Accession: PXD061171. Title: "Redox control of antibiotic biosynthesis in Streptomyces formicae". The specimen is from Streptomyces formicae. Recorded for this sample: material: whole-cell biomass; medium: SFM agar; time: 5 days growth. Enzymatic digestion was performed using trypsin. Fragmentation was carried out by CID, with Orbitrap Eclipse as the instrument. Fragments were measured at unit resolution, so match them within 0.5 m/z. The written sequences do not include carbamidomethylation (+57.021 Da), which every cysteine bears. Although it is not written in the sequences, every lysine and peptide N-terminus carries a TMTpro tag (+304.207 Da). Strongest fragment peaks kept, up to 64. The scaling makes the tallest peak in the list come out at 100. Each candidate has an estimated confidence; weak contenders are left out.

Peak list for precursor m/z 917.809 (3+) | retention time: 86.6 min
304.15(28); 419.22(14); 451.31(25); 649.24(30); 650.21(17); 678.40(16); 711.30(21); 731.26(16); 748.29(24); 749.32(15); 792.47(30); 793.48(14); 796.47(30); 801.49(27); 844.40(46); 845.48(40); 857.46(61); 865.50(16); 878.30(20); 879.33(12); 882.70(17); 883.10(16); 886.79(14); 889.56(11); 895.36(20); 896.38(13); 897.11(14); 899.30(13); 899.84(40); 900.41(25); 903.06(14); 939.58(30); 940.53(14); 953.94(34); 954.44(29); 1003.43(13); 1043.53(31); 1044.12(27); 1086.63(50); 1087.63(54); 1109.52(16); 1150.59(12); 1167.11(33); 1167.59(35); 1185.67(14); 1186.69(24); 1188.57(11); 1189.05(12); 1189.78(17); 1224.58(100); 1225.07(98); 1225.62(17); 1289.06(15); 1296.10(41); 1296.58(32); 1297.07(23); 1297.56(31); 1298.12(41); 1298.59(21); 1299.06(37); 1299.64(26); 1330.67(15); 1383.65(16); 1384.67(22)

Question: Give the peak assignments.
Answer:
m/z 304.15: y2 +ER
m/z 419.22: y3 +D
m/z 1150.59: y9
m/z 711.30: y11^2 +RD
m/z 953.94: y16^2
m/z 1189.05: y21^2
m/z 1330.67: b11
m/z 801.49: b13^2 +RD
m/z 939.58: b15^2 +LY
m/z 1167.59: b19^2
m/z 1224.58: b20^2 +D
m/z 1289.06: b21^2 +E
m/z 792.47: b13-18^2
m/z 1109.52: y19^2 or b18^2

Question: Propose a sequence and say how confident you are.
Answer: ATGPVDIVTGDRDLYQLVDDER
Certainty: 99%

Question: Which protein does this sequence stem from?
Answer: 5'-3' exonuclease (KY5_1422, A0A291Q3U6), residues 129 to 150.

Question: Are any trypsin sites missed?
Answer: It contains 1, located after R12.

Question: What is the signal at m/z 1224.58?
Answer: The peak at m/z 1224.58 is assigned to b20^2, which represents the first 20 residues (ATGPVDIVTGDRDLYQLVDD), charge 2+.